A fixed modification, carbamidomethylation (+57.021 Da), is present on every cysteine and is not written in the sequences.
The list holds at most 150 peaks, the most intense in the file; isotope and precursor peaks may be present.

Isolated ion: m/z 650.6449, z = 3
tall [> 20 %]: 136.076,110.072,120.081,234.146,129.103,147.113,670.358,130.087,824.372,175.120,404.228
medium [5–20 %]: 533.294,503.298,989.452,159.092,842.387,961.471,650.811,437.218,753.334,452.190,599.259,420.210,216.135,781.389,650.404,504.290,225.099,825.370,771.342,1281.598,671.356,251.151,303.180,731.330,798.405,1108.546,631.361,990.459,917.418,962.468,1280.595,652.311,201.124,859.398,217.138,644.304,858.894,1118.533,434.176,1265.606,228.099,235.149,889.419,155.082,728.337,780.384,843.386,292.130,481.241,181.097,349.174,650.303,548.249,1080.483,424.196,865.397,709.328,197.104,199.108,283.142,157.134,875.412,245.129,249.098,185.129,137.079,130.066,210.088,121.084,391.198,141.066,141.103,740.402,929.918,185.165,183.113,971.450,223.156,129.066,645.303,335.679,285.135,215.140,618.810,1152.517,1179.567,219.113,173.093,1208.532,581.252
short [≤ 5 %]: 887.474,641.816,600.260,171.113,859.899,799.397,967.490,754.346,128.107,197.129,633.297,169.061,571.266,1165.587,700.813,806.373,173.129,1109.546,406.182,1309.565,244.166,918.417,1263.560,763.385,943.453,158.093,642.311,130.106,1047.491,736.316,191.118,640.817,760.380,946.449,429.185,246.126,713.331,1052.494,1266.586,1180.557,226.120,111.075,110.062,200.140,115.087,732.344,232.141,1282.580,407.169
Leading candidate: [Acetyl]-ANSHFATAFYQHLADSK - 0.80; alternatively anything else - 0.20
Peaks accounted for:
136.08	imm(Y)
110.07	imm(H)
120.08	imm(F)
234.15	y2
129.10	y1-H2O
147.11	y1
670.36	y6
130.09	y1-NH3
824.37	b8-H2O
533.29	y5
989.45	b9
842.39	b8
961.47	y8
437.22	HLAD internal
753.33	b7-H2O
452.19	b4
599.26	b5
420.21	y4
216.14	y2-H2O
781.39	y7-NH3
225.10	SH internal
825.37	b8-H2O isotope
771.34	b7
671.36	y6 isotope
251.15	HL internal
798.41	y7
1108.55	y9
990.46	b9 isotope
962.47	y8 isotope
859.40	b15 2+ isotope
858.89	b15 2+
434.18	b4-H2O
228.10	b2
235.15	y2 isotope
155.08	AT-H2O internal
843.39	b8 isotope
292.13	YQ internal
481.24	y8 2+
349.17	y3
424.20	a4
709.33	b12 2+
197.10	SH-CO internal
157.13	LA-CO internal
185.13	LA internal
137.08	imm(Y) isotope
210.09	b2-H2O
121.08	imm(F) isotope
391.20	y7-NH3 2+
971.45	b9-H2O
223.16	HL-CO internal
335.68	y6 2+
285.14	HF internal
1152.52	b10
1179.57	y10
219.11	FA internal
173.09	AT internal
581.25	b5-H2O
600.26	b5 isotope
859.90	b15 2+ 2nd isotope
571.27	a5
700.81	b12-NH3 2+
1109.55	y9 isotope
1263.56	b11-NH3
943.45	y8-H2O
130.11	y1-H2O isotope
191.12	FA-CO internal
640.82	y11 2+
111.08	imm(H) isotope

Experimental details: Sample from Homo sapiens. Experimental condition: material: integrin adhesion complexes from keratinocytes; time: 72 h culture; extract: DTBP-crosslinked integrin adhesion complex isolation, in-gel trypsin digestion. The peptides result from digestion with trypsin. Data were collected on Q Exactive HF.